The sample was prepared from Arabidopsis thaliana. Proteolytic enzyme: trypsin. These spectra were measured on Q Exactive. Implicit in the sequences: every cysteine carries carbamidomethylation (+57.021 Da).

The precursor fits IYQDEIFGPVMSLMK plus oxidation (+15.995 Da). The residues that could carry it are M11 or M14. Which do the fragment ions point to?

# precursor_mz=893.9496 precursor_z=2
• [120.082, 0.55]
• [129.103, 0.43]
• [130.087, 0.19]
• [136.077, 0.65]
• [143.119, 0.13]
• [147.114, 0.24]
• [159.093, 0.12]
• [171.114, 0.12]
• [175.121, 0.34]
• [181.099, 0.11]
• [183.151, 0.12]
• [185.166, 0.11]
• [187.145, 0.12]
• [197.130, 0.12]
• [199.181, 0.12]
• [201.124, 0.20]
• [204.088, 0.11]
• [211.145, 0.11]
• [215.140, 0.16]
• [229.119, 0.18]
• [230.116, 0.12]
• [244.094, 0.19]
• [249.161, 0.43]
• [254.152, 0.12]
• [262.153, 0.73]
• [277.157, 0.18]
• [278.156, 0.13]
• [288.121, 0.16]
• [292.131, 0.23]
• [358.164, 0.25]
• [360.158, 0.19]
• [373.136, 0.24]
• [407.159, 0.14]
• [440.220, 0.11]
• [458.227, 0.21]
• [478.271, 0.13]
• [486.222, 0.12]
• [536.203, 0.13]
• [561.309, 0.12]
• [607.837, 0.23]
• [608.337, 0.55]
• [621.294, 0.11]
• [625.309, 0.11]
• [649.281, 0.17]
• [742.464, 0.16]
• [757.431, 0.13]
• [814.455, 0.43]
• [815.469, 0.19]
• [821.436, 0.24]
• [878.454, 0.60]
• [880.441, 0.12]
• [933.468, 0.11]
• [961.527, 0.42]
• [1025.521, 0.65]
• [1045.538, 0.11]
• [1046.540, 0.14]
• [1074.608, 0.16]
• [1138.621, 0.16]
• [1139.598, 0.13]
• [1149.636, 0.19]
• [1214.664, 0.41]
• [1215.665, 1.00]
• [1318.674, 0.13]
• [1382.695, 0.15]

It sits on M11: IYQDEIFGPVM[Oxidation]SLMK. Ion evidence (y2 at 278.156 and y4 at 478.271) fits M11, not M14.

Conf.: high
Marked peaks:
  147.114 y1 +K
  278.156 y2 +M
  478.271 y4 +SL
  625.309 y5 +M[Oxidation]
  821.436 y7 +PV
  878.454 y8 +G
  1025.521 y9 +F
  1138.621 y10 +I
  1382.695 y12 +DE
  277.157 b2 +IY
  649.281 b5 +QDE
  129.103 y1-H2O
  130.087 y1-NH3
  561.309 y5-CH4SO
  757.431 y7-CH4SO
  814.455 y8-CH4SO
  961.527 y9-CH4SO
  1074.608 y10-CH4SO
  1318.674 y12-CH4SO
  249.161 a2
  621.294 a5
  254.152 int(GPV)
  358.164 int(DEI)
  373.136 int(QDE)
  407.159 int(YQD)
  486.222 int(QDEI)
  536.203 int(YQDE)
  120.082 imm. F
  136.077 imm. Y